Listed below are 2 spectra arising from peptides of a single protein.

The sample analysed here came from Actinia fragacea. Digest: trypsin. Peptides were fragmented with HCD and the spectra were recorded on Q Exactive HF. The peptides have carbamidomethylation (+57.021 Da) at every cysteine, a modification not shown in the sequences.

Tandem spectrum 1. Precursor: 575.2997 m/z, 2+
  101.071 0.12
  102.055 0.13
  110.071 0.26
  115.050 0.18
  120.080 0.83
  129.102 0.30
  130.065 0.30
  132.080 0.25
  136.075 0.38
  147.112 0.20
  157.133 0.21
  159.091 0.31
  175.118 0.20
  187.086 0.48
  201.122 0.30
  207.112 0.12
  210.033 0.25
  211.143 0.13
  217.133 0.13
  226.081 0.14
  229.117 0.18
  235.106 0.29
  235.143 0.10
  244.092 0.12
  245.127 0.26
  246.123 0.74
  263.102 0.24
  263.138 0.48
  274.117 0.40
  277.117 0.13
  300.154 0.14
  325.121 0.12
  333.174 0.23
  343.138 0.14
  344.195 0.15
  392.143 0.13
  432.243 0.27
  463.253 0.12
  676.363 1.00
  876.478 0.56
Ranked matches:
  SWSLPFVGEK: 99%
Annotation:
* 102.06 = imm(E)
* 120.08 = imm(F)
* 129.10 = y1-H2O
* 147.11 = y1
* 159.09 = imm(W)
* 201.12 = int. SL
* 211.14 = int. LP
* 217.13 = int. PF-CO
* 245.13 = int. PF
* 246.12 = a2
* 274.12 = b2
* 333.17 = y3
* 343.14 = b3-H2O
* 344.20 = int. PFV
* 432.24 = y4
* 676.36 = y6
* 876.48 = y8

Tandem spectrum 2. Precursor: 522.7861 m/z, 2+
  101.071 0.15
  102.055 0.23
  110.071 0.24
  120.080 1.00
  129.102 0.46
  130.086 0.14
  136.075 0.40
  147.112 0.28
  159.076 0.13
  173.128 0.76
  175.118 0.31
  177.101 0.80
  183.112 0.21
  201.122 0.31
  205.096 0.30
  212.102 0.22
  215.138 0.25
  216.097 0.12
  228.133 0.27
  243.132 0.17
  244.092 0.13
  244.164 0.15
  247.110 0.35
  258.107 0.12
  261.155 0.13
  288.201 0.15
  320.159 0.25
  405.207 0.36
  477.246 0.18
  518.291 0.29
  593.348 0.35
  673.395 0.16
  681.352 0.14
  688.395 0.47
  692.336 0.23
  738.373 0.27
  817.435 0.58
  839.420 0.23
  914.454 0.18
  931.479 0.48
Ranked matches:
  INEGTELLR: 99%
Annotation:
* 102.06 = imm(E)
* 175.12 = y1
* 228.13 = b2
* 288.20 = y2
* 688.40 = y6
* 817.44 = y7
* 914.45 = y8-NH3
* 931.48 = y8

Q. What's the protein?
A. Serine/threonine-protein phosphatase (LOC116299393, A0A6P8ID42, Actinia tenebrosa).

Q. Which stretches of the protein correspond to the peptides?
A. INEGTELLR (62-70), SWSLPFVGEK (348-357).

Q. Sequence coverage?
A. The covered part amounts to 19 of 481 residues (4%).